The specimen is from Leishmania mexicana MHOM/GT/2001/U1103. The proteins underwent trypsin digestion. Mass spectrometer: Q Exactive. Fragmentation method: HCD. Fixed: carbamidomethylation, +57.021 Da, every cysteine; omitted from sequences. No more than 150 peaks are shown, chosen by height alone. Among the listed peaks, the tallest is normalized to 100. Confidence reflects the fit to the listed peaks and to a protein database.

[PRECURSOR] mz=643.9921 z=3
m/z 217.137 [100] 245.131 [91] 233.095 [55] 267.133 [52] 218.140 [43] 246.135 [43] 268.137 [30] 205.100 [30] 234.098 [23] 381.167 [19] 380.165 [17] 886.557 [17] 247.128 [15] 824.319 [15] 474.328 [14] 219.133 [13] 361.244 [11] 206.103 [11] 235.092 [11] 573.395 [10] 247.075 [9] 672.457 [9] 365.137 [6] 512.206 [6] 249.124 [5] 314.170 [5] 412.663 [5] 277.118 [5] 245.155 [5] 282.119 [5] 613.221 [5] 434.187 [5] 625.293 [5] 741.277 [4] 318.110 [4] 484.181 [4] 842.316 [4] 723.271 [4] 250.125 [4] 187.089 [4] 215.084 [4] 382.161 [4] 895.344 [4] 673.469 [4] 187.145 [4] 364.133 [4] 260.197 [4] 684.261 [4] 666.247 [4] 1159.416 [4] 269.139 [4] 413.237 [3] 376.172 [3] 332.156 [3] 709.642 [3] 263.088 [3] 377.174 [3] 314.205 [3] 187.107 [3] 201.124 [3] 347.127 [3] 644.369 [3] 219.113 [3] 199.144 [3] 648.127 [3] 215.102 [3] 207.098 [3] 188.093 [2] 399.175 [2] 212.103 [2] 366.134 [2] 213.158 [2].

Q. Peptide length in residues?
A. A total of 19 residues.

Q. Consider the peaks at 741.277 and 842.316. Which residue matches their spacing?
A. A difference of 101.039 is observed; it matches threonine (T), residue mass 101.048.

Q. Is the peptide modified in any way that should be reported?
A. No, nothing to report.

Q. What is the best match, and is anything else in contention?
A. SGHSDEAGTAMDVVVLTLK
How sure: 0.99
Other possibilities: none close

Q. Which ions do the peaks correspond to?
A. 260.197 (y2), 361.244 (y3), 474.328 (y4), 573.395 (y5), 672.457 (y6), 886.557 (y8), 282.119 (b3), 484.181 (b5), 613.221 (b6), 684.261 (b7), 741.277 (b8), 842.316 (b9), 1159.416 (b12), 666.247 (b7-18), 723.271 (b8-18), 824.319 (b9-18), 412.663 (b9-18^2), 895.344 (b10-18)

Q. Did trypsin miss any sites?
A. It has none.

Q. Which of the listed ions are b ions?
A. b3, b5, b6, b7, b8, b9 and b12.